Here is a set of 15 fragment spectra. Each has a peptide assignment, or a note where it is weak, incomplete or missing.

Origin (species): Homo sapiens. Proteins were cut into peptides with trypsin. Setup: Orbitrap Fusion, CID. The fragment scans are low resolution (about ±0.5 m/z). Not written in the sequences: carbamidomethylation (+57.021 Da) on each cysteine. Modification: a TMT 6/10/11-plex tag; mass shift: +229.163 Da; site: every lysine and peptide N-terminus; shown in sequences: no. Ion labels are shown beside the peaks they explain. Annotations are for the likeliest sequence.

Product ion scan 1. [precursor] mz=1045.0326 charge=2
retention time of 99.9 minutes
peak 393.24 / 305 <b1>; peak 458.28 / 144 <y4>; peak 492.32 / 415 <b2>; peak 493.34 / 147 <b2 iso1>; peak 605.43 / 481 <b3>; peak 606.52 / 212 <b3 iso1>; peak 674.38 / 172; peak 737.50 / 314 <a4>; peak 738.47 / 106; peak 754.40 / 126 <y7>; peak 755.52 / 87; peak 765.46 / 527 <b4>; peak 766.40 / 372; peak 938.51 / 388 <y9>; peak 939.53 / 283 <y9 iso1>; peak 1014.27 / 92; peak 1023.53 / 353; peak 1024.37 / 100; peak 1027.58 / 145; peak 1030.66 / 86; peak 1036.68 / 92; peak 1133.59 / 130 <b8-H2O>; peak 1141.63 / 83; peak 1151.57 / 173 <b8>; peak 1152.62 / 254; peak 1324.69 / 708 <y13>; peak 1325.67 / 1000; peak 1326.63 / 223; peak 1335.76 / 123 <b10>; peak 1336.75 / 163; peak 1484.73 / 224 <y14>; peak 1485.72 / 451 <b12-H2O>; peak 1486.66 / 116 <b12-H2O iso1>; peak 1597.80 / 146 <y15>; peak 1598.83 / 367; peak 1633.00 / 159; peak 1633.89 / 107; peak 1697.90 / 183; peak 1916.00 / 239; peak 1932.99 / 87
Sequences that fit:
1. YVLCPSTTPSPAQPADR, probability 90%
Formula: C88[13C]4H146N23[15N]O29S | Error: -0.3 ppm | Order taken from the database: P5-T8, P9-S10, P11-Q13, P14-R17

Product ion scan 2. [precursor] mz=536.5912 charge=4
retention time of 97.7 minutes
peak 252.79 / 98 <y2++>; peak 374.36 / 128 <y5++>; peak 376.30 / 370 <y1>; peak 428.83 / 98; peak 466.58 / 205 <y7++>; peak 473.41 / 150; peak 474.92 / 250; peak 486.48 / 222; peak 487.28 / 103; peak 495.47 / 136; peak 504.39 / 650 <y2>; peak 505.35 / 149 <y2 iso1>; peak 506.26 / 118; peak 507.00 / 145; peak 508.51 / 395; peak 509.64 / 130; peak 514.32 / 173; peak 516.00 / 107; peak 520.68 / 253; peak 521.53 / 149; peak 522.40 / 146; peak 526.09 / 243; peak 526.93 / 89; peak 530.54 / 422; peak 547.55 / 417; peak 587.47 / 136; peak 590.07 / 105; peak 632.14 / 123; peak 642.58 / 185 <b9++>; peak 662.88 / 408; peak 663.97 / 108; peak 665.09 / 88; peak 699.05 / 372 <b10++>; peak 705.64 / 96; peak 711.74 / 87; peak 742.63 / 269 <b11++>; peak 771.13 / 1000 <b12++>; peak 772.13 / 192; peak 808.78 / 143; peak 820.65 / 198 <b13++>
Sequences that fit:
1. IITGKPSGAISGVQK, probability 99%
Formula: C88[13C]12H174N21[15N]3O26 | Error: +0.6 ppm | Order taken from the database: I1-G8

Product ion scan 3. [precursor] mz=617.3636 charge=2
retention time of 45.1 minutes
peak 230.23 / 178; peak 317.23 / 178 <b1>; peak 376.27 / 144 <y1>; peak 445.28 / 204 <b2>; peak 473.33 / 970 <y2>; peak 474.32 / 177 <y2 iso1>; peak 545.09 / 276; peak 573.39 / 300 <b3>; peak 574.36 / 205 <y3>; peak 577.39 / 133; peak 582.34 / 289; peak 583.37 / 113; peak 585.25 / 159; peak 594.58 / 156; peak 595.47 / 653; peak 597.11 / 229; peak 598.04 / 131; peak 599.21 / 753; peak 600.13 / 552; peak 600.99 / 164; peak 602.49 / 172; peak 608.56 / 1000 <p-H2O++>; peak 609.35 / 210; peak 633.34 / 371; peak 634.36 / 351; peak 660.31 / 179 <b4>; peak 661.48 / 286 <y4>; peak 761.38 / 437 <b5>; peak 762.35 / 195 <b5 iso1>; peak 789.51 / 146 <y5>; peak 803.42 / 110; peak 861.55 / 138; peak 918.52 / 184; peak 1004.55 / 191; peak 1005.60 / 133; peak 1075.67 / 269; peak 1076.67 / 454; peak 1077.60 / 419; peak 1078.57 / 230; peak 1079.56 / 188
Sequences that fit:
1. SQQSTPK, probability 99%
Formula: C47[13C]8H94N12[15N]2O17 | Error: -0.3 ppm | Order taken from the database: none

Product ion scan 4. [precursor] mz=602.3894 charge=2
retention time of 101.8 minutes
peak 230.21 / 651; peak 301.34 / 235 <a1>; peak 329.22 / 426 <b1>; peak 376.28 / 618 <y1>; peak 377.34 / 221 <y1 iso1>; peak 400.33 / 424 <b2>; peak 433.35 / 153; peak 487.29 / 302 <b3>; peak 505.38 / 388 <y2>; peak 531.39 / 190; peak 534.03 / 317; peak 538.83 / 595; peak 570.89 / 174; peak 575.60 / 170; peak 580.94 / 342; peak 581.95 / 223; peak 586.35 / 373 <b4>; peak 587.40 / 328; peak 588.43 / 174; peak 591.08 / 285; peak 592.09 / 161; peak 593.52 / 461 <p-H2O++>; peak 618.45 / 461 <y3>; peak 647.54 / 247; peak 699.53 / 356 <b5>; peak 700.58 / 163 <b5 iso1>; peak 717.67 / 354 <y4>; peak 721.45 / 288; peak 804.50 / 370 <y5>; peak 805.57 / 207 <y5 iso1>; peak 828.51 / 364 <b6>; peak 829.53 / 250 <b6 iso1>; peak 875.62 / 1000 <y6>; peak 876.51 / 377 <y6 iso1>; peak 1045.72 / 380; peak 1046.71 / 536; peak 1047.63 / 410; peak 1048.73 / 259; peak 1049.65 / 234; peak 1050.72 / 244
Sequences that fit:
1. VASVLEK, probability 99%
Formula: C49[13C]8H100N10[15N]2O15 | Error: +0.2 ppm | Order taken from the database: none

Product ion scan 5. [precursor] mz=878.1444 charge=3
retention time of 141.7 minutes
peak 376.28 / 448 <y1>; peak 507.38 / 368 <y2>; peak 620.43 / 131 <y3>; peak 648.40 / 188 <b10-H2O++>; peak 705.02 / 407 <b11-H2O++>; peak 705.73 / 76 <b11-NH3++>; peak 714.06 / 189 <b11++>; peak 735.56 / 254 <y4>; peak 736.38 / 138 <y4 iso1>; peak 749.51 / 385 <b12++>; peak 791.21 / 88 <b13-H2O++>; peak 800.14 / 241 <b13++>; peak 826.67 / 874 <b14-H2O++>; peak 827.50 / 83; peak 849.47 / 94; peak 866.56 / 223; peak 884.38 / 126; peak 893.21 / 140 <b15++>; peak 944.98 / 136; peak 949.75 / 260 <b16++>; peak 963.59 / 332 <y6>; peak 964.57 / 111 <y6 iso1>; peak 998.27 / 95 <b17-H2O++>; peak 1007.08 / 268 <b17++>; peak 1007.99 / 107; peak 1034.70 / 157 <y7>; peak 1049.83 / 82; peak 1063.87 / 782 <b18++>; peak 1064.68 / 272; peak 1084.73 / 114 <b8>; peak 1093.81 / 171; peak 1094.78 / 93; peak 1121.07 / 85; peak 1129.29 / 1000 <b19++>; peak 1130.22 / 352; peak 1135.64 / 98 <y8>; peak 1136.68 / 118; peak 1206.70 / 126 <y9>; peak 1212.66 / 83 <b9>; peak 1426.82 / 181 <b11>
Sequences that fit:
1. VPTDEIEAQTLATADLDLMK, probability 99%
Formula: C109[13C]8H196N24[15N]2O39S | Error: +1.2 ppm | Order taken from the database: V1-A8, T10-L11

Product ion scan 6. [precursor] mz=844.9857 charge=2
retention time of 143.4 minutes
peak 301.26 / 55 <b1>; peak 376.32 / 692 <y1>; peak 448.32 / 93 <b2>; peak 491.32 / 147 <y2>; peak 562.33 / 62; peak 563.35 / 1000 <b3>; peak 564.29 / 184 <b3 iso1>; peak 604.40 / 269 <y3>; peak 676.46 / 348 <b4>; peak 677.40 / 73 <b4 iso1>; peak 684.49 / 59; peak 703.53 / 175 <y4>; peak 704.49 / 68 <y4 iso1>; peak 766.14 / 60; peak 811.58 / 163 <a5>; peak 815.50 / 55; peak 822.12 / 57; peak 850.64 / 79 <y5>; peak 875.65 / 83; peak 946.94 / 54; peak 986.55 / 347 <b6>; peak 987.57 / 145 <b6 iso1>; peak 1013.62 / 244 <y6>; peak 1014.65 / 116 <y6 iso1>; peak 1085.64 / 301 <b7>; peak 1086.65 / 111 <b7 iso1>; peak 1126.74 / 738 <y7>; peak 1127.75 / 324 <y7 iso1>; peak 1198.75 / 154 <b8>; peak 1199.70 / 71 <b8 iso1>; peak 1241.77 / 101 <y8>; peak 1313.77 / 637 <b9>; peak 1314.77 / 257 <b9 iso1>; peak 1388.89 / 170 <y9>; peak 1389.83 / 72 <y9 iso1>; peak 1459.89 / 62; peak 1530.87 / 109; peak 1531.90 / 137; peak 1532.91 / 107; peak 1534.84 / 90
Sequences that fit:
1. AFDLYFVLDK, probability 99%
Formula: C77[13C]8H127N13[15N]2O20 | Error: -1.3 ppm | Order taken from the database: none

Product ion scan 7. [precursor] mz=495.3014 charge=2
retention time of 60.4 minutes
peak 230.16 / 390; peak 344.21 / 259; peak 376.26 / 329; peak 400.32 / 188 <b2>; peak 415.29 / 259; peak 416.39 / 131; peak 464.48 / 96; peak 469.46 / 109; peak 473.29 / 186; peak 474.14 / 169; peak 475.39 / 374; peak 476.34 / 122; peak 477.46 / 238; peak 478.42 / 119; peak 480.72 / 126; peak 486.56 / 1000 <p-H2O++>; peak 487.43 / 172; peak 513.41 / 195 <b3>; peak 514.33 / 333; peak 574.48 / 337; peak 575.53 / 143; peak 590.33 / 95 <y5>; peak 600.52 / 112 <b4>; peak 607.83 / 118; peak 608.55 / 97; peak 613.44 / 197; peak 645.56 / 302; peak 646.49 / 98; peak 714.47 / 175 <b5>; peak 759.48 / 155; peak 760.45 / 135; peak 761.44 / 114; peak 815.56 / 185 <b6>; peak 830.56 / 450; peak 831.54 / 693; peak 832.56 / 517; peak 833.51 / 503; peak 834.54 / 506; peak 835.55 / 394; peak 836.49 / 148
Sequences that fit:
1. GIISNTR, probability 98%
Formula: C39[13C]4H77N12[15N]O13 | Error: +1.4 ppm | Order taken from the database: G1-I2

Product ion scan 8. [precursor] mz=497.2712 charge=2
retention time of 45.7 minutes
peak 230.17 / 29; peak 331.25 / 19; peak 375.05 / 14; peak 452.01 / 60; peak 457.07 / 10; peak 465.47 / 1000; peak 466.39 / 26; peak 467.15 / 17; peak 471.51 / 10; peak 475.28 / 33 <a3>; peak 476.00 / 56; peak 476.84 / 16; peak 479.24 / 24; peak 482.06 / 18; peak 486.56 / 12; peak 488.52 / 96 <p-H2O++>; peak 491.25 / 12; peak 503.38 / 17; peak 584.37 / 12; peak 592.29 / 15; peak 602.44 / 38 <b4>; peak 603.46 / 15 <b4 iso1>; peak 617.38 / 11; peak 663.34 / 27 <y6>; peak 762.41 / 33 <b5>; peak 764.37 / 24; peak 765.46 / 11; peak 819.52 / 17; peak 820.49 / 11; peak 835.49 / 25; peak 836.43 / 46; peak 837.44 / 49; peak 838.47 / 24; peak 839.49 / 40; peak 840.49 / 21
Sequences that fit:
1. TATVCGR, probability 90%
Formula: C37[13C]4H73N12[15N]O13S | Error: +0.2 ppm | Order taken from the database: A2-V4, G6-R7

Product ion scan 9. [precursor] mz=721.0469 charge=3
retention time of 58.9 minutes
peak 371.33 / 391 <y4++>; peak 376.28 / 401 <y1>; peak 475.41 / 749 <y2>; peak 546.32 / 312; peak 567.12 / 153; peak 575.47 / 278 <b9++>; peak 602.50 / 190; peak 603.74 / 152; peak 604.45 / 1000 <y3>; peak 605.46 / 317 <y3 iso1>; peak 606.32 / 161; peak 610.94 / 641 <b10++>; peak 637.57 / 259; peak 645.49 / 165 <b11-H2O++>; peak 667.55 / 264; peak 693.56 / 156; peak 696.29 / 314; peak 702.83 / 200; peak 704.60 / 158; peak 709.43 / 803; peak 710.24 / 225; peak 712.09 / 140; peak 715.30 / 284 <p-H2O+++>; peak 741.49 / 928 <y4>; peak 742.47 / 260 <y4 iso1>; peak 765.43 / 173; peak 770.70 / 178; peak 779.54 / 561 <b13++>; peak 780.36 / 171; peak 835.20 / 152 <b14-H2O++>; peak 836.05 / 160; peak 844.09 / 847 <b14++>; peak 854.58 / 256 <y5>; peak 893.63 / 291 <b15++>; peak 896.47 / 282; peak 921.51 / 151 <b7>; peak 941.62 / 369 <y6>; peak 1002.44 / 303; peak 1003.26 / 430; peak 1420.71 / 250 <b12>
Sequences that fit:
1. TSTSNSNNNASLHEVK, probability 99%
Formula: C83[13C]8H151N25[15N]2O33 | Error: +0.6 ppm | Order taken from the database: T1-N7

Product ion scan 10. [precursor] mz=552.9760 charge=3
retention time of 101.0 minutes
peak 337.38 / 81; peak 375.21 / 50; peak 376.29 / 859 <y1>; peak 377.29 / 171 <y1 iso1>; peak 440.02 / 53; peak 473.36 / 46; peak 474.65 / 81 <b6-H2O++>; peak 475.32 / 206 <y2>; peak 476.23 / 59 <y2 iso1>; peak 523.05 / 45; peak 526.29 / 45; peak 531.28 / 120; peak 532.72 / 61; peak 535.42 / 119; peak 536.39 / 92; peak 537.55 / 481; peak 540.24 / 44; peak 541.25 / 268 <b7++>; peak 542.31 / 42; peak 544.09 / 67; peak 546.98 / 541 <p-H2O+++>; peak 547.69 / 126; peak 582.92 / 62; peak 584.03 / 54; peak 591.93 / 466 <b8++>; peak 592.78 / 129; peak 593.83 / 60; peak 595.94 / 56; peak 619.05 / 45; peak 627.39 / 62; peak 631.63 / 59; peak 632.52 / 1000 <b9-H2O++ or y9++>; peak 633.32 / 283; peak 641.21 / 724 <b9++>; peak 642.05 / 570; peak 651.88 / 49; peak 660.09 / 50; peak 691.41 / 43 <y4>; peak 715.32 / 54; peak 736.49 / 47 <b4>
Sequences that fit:
1. YLTETEDTVK, probability 95%
Formula: C68[13C]8H123N13[15N]2O25 | Error: +2.3 ppm | Order taken from the database: Y1-E4, T5-E6

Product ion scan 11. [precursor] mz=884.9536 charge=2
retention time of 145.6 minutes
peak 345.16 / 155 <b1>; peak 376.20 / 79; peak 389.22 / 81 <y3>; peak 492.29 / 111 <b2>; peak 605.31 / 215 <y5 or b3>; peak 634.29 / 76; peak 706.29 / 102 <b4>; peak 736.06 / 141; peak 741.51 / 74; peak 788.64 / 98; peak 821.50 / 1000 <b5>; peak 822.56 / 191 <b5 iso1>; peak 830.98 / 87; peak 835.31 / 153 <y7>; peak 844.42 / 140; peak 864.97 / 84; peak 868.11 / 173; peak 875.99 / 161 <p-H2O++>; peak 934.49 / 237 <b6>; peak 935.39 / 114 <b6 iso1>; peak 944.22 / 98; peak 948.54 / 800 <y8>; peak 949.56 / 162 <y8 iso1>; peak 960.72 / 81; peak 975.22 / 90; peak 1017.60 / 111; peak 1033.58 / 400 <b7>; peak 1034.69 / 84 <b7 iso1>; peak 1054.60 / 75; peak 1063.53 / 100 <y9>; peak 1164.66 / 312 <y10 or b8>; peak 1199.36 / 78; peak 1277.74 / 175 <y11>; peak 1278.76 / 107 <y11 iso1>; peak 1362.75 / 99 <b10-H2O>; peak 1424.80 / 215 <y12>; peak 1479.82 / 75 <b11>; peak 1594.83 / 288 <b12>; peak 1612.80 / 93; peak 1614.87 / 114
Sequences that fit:
1. DFLTDLVMSEVDR, probability 99%
Formula: C74[13C]4H126N17[15N]O26S | Error: +0.6 ppm | Order taken from the database: L3-T4, M8-E10

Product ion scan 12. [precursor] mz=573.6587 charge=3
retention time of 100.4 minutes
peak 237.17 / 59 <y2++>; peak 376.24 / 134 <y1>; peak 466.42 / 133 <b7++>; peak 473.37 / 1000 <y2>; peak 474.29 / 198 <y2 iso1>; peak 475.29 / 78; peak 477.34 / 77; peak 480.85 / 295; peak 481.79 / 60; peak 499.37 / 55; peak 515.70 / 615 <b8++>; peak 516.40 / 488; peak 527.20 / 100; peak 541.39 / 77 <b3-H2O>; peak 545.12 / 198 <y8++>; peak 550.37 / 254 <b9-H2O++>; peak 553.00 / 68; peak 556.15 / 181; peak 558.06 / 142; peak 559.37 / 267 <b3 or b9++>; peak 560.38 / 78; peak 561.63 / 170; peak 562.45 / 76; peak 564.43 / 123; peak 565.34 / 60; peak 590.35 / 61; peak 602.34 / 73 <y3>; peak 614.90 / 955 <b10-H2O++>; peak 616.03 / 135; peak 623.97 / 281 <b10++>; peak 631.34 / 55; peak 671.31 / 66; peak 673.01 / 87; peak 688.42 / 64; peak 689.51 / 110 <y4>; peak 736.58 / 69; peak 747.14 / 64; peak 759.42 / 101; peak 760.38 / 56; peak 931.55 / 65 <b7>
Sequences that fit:
1. SIEASVDVSEPK, probability 99%
Formula: C69[13C]8H129N15[15N]2O26 | Error: +2.3 ppm | Order taken from the database: S1-A4, S5-D7

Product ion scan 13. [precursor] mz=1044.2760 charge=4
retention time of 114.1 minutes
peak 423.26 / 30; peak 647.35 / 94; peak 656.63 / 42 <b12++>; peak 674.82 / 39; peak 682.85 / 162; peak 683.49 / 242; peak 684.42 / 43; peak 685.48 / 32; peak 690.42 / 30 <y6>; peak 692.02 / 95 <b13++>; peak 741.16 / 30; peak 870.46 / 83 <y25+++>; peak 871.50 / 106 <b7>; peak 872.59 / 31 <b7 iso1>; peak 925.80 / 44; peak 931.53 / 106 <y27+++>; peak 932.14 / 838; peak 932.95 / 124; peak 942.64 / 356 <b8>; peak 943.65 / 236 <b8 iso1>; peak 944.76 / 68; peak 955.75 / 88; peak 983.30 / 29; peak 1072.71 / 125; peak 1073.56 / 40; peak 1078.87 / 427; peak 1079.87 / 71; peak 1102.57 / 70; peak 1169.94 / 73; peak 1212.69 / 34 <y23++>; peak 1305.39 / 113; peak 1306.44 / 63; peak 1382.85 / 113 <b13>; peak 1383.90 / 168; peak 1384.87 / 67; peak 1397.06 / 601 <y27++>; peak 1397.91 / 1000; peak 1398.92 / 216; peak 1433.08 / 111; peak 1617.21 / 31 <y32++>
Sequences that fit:
1. IVVGSSVAPGNTAPSPSSPTSPTSDATTSLEMNNPHAIPR, probability 60%

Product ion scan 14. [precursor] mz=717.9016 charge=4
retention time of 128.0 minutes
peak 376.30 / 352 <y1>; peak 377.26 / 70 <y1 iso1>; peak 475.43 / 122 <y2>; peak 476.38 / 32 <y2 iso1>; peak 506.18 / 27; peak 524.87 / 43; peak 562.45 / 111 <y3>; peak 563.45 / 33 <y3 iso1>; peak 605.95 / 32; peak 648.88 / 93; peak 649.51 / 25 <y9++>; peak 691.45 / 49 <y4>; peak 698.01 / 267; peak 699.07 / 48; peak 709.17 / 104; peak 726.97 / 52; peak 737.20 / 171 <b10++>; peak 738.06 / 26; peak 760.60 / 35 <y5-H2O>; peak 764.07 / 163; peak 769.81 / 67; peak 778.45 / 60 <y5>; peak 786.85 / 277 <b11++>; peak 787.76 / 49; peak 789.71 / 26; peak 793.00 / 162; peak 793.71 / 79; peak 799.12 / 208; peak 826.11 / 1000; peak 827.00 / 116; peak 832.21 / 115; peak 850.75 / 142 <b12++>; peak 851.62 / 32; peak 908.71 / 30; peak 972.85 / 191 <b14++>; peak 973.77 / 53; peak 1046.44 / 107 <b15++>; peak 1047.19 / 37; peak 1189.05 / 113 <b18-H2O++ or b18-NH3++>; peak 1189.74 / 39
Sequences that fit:
1. KSSVVLDDGLVQDEFSESVK, probability 90%
Formula: C118[13C]12H213N26[15N]3O42 | Error: +1.3 ppm | Order taken from the database: K1-L10, D13-E14

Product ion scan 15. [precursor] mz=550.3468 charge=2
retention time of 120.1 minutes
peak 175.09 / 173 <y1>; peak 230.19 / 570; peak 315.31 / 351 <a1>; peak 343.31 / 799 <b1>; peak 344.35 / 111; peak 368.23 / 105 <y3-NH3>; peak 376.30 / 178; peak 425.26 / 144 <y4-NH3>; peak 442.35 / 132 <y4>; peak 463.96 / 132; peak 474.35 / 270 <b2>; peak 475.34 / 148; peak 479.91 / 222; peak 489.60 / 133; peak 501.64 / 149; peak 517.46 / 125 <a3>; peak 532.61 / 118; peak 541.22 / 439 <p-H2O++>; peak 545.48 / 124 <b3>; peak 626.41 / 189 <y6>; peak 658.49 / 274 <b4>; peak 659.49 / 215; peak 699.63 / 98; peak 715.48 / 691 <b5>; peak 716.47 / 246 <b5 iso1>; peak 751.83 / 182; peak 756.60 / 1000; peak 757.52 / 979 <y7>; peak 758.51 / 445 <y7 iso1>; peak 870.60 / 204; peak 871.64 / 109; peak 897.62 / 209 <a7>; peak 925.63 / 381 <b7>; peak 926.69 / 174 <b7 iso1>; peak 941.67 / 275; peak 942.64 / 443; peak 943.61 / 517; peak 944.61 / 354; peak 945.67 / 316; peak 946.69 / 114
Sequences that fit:
1. LMALGPIR, probability 99%
Formula: C47[13C]4H91N12[15N]O11S | Error: +0.4 ppm | Order taken from the database: P6-I7